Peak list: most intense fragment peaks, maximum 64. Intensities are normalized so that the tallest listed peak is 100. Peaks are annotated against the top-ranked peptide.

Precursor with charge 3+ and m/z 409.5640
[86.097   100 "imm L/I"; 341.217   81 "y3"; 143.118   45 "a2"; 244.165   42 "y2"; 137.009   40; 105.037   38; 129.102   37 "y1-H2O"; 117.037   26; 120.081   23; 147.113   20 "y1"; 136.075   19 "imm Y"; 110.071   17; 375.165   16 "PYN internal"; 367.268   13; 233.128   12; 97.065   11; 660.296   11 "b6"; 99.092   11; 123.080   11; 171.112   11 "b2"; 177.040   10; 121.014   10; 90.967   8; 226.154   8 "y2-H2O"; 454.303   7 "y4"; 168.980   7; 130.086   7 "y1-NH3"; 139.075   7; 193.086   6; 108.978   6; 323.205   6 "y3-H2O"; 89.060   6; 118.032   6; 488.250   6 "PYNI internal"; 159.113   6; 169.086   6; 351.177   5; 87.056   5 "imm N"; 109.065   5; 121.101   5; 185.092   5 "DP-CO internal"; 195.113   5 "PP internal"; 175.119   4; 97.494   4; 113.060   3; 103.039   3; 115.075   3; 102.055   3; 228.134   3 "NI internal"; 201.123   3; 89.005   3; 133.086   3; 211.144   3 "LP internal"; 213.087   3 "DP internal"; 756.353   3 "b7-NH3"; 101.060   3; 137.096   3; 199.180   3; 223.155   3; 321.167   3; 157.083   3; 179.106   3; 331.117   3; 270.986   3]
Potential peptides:
1) GLDPYNILPPK, 99%
Modified residues: none | Error: -0.4 ppm | Share of listed intensity explained: 56% | Bonds covered: 6 of 10 | Residues whose order the peaks leave open: G1-L2, D3-N6

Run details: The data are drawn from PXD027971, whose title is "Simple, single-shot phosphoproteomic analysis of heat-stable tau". Organisms in this study: Macaca mulatta and Rattus norvegicus. Conditions of this sample: material: dorsolateral prefrontal cortex; time: 15.5 years of age; age group: young; extract: heat-stable fraction, total lysate (unenriched). The proteins underwent trypsin digestion. The instrument in this experiment was Q Exactive.